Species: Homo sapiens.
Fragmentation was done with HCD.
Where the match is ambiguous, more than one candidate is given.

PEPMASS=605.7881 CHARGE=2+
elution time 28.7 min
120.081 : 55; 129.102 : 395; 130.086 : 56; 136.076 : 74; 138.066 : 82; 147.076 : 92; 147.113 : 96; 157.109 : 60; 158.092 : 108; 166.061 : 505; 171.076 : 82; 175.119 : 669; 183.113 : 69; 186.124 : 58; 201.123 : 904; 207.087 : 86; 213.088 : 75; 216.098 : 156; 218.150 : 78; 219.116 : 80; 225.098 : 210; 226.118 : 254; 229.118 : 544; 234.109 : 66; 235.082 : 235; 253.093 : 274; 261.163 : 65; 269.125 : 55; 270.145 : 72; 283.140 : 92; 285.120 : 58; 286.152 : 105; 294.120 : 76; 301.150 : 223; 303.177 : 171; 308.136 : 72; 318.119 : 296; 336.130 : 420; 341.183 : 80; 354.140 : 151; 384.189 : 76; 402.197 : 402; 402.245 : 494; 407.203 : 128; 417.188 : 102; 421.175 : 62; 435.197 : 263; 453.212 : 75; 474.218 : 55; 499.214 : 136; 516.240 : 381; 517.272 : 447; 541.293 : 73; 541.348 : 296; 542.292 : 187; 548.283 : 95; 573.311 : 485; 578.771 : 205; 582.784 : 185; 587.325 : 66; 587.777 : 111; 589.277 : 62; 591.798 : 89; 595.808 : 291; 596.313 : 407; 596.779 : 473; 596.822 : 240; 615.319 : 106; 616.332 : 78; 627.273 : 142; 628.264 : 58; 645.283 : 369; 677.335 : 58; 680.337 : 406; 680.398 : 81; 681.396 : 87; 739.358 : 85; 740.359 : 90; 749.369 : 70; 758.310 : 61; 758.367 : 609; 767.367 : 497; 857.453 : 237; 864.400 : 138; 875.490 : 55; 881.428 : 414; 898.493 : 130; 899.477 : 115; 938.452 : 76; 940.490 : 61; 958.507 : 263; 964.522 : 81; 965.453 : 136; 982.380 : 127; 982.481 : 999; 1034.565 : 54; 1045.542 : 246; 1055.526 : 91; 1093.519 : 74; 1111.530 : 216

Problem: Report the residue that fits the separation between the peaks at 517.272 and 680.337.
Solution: Observed difference: 163.065. Matching residue: tyrosine (Y). Residue mass: 163.063.

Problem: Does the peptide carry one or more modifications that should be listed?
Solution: No, none.

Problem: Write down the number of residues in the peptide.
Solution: It contains 10 residues.

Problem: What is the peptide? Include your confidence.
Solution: VETNSYDVQR (0.99)

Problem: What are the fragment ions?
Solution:
201.123: a2
175.119: y1
229.118: b2
767.367: y6
402.245: y3
596.779: parent-H2O++
517.272: y4
680.337: y5
303.177: y2
158.092: y1-NH3
286.152: y2-NH3
384.189: y6++
136.076: Y immonium
157.109: y1-H2O

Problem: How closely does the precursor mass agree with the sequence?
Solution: The error is -0.8 ppm relative to the theoretical m/z of 605.7886.

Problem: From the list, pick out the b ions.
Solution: b2.

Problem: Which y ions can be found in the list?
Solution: y1, y2, y3, y4, y5 and y6.